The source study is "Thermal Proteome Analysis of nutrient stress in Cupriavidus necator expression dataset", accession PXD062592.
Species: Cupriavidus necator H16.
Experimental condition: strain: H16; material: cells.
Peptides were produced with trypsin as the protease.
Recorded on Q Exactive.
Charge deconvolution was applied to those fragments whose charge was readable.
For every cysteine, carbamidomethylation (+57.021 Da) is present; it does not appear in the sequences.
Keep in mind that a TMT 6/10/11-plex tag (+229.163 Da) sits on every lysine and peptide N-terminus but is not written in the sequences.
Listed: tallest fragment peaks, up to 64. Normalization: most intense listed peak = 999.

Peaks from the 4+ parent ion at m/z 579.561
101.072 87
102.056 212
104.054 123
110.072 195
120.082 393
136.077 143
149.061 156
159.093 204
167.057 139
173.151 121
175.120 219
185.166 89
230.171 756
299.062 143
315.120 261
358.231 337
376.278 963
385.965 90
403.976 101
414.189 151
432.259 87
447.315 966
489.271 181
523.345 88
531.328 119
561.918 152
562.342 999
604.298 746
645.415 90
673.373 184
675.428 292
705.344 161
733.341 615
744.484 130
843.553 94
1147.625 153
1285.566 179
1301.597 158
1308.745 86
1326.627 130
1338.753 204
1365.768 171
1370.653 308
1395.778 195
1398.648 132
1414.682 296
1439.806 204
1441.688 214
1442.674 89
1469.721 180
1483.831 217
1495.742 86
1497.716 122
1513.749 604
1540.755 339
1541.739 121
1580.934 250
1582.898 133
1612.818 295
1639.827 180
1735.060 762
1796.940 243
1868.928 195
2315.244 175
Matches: no peptide assigned